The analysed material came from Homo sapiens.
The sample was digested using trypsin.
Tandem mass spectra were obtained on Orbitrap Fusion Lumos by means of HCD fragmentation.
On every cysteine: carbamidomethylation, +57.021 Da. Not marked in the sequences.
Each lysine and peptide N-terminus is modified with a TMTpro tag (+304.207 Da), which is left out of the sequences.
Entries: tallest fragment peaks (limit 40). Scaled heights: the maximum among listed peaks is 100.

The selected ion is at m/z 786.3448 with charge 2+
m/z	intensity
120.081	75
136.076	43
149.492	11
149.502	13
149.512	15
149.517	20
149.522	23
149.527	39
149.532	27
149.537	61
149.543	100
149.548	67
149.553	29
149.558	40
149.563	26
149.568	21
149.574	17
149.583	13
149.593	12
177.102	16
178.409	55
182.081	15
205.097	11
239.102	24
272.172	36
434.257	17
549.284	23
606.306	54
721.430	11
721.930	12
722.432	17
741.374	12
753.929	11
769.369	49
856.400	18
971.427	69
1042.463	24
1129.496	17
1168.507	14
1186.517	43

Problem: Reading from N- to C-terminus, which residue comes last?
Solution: Residue: tyrosine (Y).

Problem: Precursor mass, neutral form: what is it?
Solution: Multiplying (m/z − 1.00728) by 2 gives a neutral mass of 1570.675 Da.

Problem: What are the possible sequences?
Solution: EDGYSDASGFGY
Certainty: 0.99

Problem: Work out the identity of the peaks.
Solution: {"120.081": "F immonium", "136.076": "Y immonium", "177.102": "internal-GF-CO", "182.081": "y1", "205.097": "internal-GF", "239.102": "y2", "434.257": "b1", "549.284": "b2", "606.306": "b3", "741.374": "a4", "769.369": "b4", "856.400": "b5", "971.427": "b6", "1042.463": "b7", "1129.496": "b8", "1168.507": "b9-H2O", "1186.517": "b9"}